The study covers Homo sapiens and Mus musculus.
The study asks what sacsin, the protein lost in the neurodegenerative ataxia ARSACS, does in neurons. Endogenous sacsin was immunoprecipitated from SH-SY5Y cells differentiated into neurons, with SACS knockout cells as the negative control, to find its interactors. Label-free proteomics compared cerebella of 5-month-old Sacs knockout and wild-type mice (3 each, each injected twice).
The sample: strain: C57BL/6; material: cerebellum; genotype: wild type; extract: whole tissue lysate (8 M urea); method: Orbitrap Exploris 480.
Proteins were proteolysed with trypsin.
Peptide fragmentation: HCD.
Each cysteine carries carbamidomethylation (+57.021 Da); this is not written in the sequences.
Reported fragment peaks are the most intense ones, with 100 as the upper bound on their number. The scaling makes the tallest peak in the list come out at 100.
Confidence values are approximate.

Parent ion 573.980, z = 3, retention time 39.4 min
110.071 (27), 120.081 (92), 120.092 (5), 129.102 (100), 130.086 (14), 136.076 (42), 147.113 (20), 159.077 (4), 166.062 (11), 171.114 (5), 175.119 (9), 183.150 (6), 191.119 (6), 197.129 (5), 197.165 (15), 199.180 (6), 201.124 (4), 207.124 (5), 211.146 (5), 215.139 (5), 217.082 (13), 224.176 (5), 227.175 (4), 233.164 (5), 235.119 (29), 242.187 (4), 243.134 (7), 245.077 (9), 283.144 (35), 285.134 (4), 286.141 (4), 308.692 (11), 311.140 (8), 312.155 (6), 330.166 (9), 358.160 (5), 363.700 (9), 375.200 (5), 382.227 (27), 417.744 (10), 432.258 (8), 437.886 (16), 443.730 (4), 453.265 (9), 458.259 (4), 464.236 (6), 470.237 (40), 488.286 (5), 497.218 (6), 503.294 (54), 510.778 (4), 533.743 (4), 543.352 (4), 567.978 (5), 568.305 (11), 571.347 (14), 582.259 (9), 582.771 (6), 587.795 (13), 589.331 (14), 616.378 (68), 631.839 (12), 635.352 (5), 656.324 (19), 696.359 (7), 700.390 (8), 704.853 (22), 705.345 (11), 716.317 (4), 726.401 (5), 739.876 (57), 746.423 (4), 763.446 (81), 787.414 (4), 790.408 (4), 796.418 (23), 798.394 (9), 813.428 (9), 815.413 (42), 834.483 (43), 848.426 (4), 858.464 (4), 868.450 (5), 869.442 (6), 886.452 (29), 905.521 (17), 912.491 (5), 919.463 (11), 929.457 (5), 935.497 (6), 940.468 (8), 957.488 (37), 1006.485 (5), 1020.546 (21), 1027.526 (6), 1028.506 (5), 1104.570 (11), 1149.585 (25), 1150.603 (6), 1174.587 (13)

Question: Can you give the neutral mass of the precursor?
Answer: 1718.918 Da, the result of (m/z minus 1.00728) times 3.

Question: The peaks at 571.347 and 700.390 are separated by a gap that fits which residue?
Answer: A gap of 129.043 fits glutamate (E), residue mass 129.043.

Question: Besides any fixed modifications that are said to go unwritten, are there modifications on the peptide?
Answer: No, there is none to report.

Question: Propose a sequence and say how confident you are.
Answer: KISEIEDAAFLAREK
Posterior probability: 0.99

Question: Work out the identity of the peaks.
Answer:
- 129.102: y1-H2O
- 120.081: immonium F
- 763.446: y6
- 616.378: y5
- 739.876: y13²⁺
- 503.294: y4
- 834.483: y7
- 815.413: b7
- 470.237: b9-H2O²⁺
- 957.488: b9
- 886.452: b8
- 382.227: y6²⁺
- 1149.585: y10
- 796.418: y14²⁺
- 1020.546: y9
- 147.113: y1
- 905.521: y8
- 571.347: b5
- 130.086: y1-NH3
- 217.082: internal-SE
- 631.839: y11²⁺
- 568.305: precursor-NH3³⁺
- 308.692: y5²⁺
- 417.744: y7²⁺
- 453.265: y8²⁺
- 330.166: internal-ISE
- 245.077: internal-ED
- 798.394: b7-NH3
- 432.258: y3
- 940.468: b9-NH3
- 700.390: b6
- 696.359: y12²⁺
- 243.134: internal-EI
- 312.155: internal-ISE-H2O
- 358.160: internal-IED
- 224.176: b2-H2O
- 567.978: precursor-H2O³⁺
- 215.139: internal-EI-CO
- 868.450: b8-H2O
- 510.778: y9²⁺
- 201.124: internal-IS
- 458.259: b4
- 242.187: b2
- 746.423: y6-NH3
- 787.414: b14²⁺
- 443.730: b8²⁺
- 543.352: a5